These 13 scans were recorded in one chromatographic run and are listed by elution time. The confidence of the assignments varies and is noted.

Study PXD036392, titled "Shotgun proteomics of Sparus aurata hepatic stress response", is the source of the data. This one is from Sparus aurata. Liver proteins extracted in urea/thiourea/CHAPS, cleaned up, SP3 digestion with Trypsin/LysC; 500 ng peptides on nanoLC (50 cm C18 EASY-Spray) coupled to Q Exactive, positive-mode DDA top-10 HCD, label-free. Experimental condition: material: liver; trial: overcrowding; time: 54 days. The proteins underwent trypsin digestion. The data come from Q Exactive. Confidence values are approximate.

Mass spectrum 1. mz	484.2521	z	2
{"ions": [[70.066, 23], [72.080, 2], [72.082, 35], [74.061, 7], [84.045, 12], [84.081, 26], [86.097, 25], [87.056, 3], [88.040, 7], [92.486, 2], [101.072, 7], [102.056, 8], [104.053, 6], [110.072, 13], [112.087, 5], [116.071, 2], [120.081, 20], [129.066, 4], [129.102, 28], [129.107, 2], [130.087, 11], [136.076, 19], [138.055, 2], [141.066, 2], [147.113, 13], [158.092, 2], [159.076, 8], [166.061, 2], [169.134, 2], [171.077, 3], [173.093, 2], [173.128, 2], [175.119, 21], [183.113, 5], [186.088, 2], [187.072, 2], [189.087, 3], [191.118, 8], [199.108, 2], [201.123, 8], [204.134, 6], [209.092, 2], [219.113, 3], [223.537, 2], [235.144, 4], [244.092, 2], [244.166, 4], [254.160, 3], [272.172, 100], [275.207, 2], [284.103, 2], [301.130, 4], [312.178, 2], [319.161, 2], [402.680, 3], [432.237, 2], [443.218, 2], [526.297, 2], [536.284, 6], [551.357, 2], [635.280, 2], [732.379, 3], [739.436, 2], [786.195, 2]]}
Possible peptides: no peptide assigned
Precursor neutral mass: 966.490 Da

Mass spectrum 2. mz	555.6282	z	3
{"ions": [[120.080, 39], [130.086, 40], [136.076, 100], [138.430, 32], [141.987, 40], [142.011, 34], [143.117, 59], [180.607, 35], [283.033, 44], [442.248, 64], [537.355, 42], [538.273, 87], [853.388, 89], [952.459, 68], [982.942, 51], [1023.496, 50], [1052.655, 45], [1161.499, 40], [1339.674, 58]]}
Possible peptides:
- TTGLVGLAVSNNPHER | probable
Theoretical neutral mass: 1663.8642 Da
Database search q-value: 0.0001
Protein's organism: Sparus aurata
Precursor neutral mass: 1663.863 Da
Peaks accounted for: 538.273 is y4; 853.388 is y7 +SNN; 952.459 is y8 +V; 1023.496 is y9 +A

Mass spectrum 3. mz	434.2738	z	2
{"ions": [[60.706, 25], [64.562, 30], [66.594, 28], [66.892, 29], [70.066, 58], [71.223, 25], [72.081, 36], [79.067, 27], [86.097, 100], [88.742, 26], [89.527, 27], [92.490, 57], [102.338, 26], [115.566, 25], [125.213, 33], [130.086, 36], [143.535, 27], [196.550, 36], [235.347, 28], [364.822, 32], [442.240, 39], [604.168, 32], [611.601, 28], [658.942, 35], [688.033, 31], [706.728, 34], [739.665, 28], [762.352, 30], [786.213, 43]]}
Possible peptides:
- ALLKSHAK | uncertain
Precursor neutral mass: 866.533 Da
Peaks accounted for: 442.240 is y4; 130.086 is y1-NH3; 86.097 is imm. L/I

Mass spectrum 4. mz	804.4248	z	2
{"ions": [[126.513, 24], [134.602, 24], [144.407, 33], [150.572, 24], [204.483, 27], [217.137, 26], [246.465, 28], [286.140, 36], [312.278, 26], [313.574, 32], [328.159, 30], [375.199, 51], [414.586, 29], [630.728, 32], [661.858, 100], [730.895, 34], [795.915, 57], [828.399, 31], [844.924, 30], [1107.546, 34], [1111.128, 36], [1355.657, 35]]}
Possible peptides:
- LGDVVSTRLYERAE | uncertain
Precursor neutral mass: 1606.835 Da
Peaks accounted for: 375.199 is y3 +RAE; 661.858 is y11++; 286.140 is b3 +LGD; 730.895 is b13++; 1107.546 is y9-NH3; 795.915 is parent-NH3++

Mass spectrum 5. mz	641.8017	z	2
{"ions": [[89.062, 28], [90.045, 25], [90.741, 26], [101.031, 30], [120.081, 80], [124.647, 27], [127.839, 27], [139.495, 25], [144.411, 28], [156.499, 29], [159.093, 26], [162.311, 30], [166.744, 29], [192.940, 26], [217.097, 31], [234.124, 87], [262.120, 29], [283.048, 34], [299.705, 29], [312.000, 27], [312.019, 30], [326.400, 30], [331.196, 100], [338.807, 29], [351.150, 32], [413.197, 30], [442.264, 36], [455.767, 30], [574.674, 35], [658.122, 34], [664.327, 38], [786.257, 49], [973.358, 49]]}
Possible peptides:
- NFEEVAFDPSK | probable
Theoretical neutral mass: 1281.5877 Da
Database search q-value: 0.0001
Protein's organism: Sparus aurata
Precursor neutral mass: 1281.589 Da
Peaks accounted for: 331.196 is y3 +PSK; 664.327 is y6 +AFD; 262.120 is b2 +NF; 234.124 is a2; 120.081 is imm. F

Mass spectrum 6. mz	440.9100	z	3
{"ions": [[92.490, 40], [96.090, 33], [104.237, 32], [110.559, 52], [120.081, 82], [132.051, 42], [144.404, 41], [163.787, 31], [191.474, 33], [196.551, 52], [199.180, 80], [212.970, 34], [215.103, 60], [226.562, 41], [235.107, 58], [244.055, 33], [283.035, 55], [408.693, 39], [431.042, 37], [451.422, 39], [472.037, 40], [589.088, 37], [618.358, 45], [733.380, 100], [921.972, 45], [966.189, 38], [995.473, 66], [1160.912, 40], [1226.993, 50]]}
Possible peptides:
- LLVDFDSDRLK | probable
Theoretical neutral mass: 1319.7085 Da
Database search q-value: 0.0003
Protein's organism: Sparus aurata
Precursor neutral mass: 1319.708 Da
Peaks accounted for: 618.358 is y5; 733.380 is y6 +D; 995.473 is y8 +DF; 199.180 is a2; 120.081 is imm. F

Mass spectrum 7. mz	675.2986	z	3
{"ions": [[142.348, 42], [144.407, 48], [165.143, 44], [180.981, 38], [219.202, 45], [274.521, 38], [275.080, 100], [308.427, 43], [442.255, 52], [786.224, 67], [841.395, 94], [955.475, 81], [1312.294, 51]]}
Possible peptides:
- NC(cam)MSEFMGLIHGHYEAK | uncertain
Precursor neutral mass: 2022.874 Da
Peaks accounted for: 841.395 is y7; 275.080 is b2 +NC(cam)

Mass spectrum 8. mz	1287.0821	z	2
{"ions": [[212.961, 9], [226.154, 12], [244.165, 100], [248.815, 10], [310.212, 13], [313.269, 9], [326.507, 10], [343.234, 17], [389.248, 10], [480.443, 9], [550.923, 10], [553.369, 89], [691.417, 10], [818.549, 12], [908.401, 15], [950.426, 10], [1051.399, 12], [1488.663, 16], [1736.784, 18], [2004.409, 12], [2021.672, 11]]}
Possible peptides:
- GGSGSTYNLALEEDC(cam)M(ox)FGDPIVPK | uncertain
Precursor neutral mass: 2572.150 Da
Peaks accounted for: 244.165 is y2 +PK; 343.234 is y3 +V; 553.369 is y5 +PI; 1736.784 is y15; 908.401 is b10; 226.154 is y2-H2O; 1488.663 is y13-CH4SO; 310.212 is internal-PIV

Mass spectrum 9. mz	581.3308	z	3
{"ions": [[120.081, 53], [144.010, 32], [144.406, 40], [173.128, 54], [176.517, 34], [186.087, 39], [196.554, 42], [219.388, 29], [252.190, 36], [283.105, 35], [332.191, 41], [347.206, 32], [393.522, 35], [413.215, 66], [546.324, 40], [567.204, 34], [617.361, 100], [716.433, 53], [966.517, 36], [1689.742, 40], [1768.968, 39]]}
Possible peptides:
- QGNIINVSSLVATIGQK | probable
Theoretical neutral mass: 1740.9734 Da
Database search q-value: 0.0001
Protein's organism: Sparus aurata
Precursor neutral mass: 1740.971 Da
Peaks accounted for: 332.191 is y3 +GQK; 546.324 is y5 +TI; 617.361 is y6 +A; 716.433 is y7 +V; 186.087 is b2 +QG; 413.215 is b4 +NI; 283.105 is b3-NH3

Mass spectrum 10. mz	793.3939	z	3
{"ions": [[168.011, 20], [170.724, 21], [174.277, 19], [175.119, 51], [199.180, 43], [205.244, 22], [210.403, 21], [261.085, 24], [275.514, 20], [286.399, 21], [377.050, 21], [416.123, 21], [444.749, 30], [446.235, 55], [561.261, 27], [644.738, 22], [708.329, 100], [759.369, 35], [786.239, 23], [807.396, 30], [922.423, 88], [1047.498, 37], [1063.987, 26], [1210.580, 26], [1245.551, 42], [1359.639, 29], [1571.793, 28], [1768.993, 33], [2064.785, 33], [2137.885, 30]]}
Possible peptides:
- (pyro)-QAPQTIHLPTGDTLDVFDAAER | probable
Theoretical neutral mass: 2377.1550 Da
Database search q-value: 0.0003
Protein's organism: Sparus aurata
Precursor neutral mass: 2377.160 Da
Peaks accounted for: 175.119 is y1 +R; 446.235 is y4 +AAE; 561.261 is y5 +D; 708.329 is y6 +F; 807.396 is y7 +V; 922.423 is y8 +D; 759.369 is b7

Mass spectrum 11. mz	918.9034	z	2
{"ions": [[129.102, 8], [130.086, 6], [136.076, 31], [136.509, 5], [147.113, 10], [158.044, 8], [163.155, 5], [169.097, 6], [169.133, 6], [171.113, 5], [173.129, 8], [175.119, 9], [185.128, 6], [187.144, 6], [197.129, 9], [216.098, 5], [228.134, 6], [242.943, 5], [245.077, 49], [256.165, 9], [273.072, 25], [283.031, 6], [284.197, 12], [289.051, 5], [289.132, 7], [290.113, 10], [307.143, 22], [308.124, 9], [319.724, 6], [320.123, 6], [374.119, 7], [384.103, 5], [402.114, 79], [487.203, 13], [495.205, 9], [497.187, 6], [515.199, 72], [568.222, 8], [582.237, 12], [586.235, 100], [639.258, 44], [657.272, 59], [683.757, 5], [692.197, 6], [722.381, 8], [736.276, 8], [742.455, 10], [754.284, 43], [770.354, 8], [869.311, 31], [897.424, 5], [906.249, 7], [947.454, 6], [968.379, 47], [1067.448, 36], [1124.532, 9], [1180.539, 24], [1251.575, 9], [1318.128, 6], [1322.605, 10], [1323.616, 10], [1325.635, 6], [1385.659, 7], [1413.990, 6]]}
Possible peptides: unassigned
Precursor neutral mass: 1835.792 Da

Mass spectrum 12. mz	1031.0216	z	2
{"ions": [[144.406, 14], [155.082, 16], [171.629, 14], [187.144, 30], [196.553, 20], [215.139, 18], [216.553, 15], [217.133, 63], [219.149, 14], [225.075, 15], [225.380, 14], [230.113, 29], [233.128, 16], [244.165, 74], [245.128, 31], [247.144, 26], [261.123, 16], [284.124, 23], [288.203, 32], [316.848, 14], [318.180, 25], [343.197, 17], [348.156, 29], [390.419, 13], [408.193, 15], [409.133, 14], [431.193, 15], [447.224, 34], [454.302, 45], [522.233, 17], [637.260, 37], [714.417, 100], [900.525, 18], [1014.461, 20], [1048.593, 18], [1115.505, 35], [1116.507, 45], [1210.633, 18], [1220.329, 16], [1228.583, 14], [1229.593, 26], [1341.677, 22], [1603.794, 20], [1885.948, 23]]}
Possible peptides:
- TLPFYNDYFSVPYPLPK | probable
Theoretical neutral mass: 2060.0295 Da
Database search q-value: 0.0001
Protein's organism: Sparus aurata
Precursor neutral mass: 2060.029 Da
Peaks accounted for: 244.165 is y2 +PK; 454.302 is y4 +PL; 714.417 is y6 +PY; 900.525 is y8 +SV; 215.139 is b2 +TL; 1014.461 is b8; 187.144 is a2; 408.193 is internal-PFY; 447.224 is internal-SVPY; 522.233 is internal-PFYN; 637.260 is internal-PFYND

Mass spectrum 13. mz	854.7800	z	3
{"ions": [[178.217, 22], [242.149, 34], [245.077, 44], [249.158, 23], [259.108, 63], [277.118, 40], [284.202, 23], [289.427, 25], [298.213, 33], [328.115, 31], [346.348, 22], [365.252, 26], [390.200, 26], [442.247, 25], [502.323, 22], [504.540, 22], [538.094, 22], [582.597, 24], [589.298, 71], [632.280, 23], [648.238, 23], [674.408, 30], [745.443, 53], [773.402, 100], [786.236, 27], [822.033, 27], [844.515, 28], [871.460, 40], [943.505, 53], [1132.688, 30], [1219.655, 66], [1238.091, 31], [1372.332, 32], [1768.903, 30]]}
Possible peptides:
- IAIIVDDMIDEVEDFVATAEILK | probable
Theoretical neutral mass: 2561.3186 Da
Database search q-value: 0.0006
Protein's organism: Sparus aurata
Precursor neutral mass: 2561.318 Da
Peaks accounted for: 502.323 is y4; 674.408 is y6 +TA; 745.443 is y7 +A; 844.515 is y8 +V; 298.213 is b3 +IAI; 871.460 is b8